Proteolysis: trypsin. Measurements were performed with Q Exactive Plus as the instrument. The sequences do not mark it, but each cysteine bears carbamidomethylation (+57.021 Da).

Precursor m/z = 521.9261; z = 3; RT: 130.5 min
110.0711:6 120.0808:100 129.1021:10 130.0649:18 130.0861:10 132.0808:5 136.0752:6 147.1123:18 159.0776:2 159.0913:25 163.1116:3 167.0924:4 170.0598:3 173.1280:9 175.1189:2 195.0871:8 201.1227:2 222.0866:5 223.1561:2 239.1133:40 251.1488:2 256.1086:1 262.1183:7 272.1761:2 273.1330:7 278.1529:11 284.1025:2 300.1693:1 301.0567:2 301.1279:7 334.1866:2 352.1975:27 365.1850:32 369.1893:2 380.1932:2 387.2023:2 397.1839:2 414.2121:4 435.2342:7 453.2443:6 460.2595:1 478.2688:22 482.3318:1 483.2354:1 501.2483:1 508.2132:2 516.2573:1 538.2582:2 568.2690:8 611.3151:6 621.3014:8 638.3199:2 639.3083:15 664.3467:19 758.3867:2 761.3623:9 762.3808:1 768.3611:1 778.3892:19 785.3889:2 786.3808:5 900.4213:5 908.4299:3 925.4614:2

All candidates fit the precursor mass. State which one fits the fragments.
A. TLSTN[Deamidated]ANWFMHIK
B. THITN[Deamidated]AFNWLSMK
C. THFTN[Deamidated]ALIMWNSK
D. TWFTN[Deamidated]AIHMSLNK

B, which is THITN[Deamidated]AFNWLSMK.

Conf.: high
Labelled peaks: 110.0711 Imm-H; 120.0808 Imm-F; 129.1021 y(1)-H2O; 130.0861 y(1)-NH3; 147.1123 y(1); 159.0913 Imm-W; 173.1280 internal LS-CO; 201.1227 internal LS; 223.1561 internal HI-CO; 239.1133 b(2); 251.1488 internal HI; 262.1183 internal FN; 272.1761 internal WL-CO; 273.1330 internal NW-CO; 278.1529 y(2); 300.1693 internal WL; 301.1279 internal NW; 334.1866 b(3)-H2O; 352.1975 b(3); 365.1850 y(3); 369.1893 internal WLS-H2O; 387.2023 internal WLS; 414.2121 internal NWL; 435.2342 b(4)-H2O; 453.2443 b(4); 460.2595 y(4)-H2O; 478.2688 y(4); 501.2483 internal NWLS; 568.2690 b(5); 611.3151 a(6); 621.3014 b(6)-H2O; 639.3083 b(6); 664.3467 y(5); 758.3867 a(7); 761.3623 y(6)-NH3; 768.3611 b(7)-H2O; 778.3892 y(6); 786.3808 b(7); 900.4213 b(8); 908.4299 y(7)-NH3; 925.4614 y(7)